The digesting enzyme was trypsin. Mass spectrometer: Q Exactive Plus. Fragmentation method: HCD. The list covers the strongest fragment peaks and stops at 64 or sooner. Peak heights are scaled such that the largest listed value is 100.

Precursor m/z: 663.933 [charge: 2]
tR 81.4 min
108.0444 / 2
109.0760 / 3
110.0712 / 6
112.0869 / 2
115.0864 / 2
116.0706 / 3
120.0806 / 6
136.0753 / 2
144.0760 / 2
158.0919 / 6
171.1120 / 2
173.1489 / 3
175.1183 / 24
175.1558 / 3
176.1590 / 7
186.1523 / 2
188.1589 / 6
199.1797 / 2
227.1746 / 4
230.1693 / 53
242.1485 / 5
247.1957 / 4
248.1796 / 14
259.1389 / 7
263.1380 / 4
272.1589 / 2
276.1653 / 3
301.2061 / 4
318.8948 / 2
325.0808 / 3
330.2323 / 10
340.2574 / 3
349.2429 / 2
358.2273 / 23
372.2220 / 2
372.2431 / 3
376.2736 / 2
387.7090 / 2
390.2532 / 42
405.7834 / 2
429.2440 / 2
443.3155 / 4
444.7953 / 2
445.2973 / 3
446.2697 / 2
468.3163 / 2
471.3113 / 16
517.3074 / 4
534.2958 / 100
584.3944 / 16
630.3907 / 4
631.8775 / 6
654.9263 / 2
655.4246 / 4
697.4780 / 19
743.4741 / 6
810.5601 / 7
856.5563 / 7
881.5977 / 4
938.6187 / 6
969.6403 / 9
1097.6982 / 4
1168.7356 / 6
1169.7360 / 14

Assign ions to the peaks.
112.09 = Imm-R-NH3, 158.09 = y(1)-NH3, 175.12 = y(1), 230.17 = tag ion, 242.15 = internal IAG, 259.14 = y(2)-NH3, 272.16 = internal GLT, 276.17 = y(2), 330.23 = a(1), 340.26 = internal LLL, 358.23 = b(1), 372.22 = y(3)-NH3, 372.24 = y(7)++, 429.24 = y(4)-NH3, 443.32 = a(2), 446.27 = y(4), 471.31 = b(2), 517.31 = y(5), 584.39 = b(3), 630.39 = y(6), 654.93 = precursor-H2O++, 655.42 = precursor-NH3++, 697.48 = b(4), 743.47 = y(7), 810.56 = b(5), 856.56 = y(8), 881.60 = b(6), 938.62 = b(7), 969.64 = y(9)

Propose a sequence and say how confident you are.
(+229.16)-QLLLIAGLTR
Estimated confidence: 0.99

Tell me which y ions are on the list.
y1, y2, y4, y5, y6, y7, y8 and y9.

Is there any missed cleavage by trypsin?
The peptide contains none.